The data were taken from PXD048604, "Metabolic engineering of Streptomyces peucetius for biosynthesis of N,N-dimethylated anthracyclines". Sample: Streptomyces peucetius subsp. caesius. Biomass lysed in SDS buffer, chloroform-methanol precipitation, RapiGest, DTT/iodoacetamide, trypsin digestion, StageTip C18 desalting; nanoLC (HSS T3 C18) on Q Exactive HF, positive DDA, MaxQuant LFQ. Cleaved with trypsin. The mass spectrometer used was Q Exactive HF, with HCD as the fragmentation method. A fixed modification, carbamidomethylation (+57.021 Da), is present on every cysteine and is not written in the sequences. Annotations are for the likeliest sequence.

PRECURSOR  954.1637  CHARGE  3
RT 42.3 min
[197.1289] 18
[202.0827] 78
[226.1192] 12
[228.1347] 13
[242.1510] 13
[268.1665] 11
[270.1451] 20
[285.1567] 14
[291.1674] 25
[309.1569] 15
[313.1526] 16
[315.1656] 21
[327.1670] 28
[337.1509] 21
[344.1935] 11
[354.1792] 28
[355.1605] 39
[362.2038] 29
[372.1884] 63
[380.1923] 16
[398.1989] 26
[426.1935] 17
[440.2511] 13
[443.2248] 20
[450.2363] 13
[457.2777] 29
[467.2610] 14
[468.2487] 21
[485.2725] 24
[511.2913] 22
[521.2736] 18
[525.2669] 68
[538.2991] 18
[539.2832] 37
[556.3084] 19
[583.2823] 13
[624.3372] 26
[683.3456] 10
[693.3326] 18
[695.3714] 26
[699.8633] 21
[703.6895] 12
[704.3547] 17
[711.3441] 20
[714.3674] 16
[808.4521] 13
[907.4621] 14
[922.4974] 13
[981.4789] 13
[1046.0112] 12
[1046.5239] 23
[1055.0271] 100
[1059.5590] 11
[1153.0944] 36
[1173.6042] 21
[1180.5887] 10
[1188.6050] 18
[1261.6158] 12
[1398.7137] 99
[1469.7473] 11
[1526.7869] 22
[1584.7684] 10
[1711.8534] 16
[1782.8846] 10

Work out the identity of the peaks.
291.1674 [y3 +GSK]; 362.2038 [y4 +A]; 525.2669 [y5 +Y]; 624.3372 [y6 +V]; 695.3714 [y7 +A]; 808.4521 [y8 +L]; 922.4974 [y9 +N]; 1059.5590 [y10 +H]; 1173.6042 [y12 +GG]; 1398.7137 [y14 +PQ]; 699.8633 [y14²⁺]; 1469.7473 [y15 +A]; 1526.7869 [y16 +G]; 1711.8534 [y18 +GQ]; 1782.8846 [y19 +A]; 1055.0271 [y23²⁺]; 1153.0944 [y25²⁺ +PV]; 1188.6050 [y26²⁺ +A]; 202.0827 [b2 +SN]; 315.1656 [b3 +L]; 372.1884 [b4 +G]; 485.2725 [b5 +I]; 556.3084 [b6 +A]; 344.1935 [y4-H2O]; 521.2736 [y10-H2O²⁺]; 1046.0112 [y23-H2O²⁺]; 1046.5239 [y23-NH3²⁺]; 354.1792 [b4-H2O]; 355.1605 [b4-NH3]; 467.2610 [b5-H2O]; 468.2487 [b5-NH3]; 538.2991 [b6-H2O]; 539.2832 [b6-NH3]; 457.2777 [a5]; 197.1289 [internal-PV]; 226.1192 [internal-PQ]; 228.1347 [internal-NL]; 242.1510 [internal-GIA]; 268.1665 [internal-APV]; 285.1567 [internal-NLG]; 327.1670 [internal-PAGT]

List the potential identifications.
SNLGIAPVPAGTAGQGAPQGGHNLAVYAGSK [near certain]

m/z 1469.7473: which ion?
You are looking at y15 at m/z 1469.7473, which corresponds to the last 15 residues (APQGGHNLAVYAGSK), charge 1+.

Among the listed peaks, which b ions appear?
b2, b3, b4, b5 and b6.

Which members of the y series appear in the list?
y3, y4, y5, y6, y7, y8, y9, y10, y12, y14, y15, y16, y18, y19, y23, y25 and y26.

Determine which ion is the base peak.
That's y23²⁺ at m/z 1055.0271, in other words the last 23 residues (PAGTAGQGAPQGGHNLAVYAGSK), charge 2+.